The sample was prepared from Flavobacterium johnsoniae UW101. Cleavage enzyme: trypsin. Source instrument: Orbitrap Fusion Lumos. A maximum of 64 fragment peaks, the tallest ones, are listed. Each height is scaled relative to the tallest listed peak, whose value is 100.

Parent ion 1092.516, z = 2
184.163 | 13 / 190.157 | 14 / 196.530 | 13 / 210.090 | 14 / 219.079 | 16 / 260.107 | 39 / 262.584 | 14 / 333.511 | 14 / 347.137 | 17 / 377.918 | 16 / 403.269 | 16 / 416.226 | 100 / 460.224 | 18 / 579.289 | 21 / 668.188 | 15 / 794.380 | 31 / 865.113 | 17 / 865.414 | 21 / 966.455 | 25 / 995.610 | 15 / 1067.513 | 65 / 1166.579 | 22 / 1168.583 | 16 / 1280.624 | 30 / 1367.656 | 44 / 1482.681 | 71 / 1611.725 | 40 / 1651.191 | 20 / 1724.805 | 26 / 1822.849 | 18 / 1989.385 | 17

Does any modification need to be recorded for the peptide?
Yes. Reportable: deamidation on N7.

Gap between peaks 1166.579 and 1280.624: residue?
The interval measures 114.045 and matches asparagine (N), residue mass 114.043.

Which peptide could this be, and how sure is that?
1. ISMQLEN[Deamidated]SNVTTATNYPSGR: firm, 99%

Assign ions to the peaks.
SM internal 219.079
MQ internal 260.107
SMQ internal 347.137
y4 416.226
b4 460.224
y5 579.289
y7 794.380
y8 865.414
y10 1067.513
y11 1166.579
y12 1280.624
y13 1367.656
y14 1482.681
y15 1611.725
y16 1724.805

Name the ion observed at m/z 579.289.
The ion y5 gives the peak at m/z 579.289; it corresponds to the last 5 residues (YPSGR), charge 1+.

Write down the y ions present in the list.
y4, y5, y7, y8, y10, y11, y12, y13, y14, y15 and y16.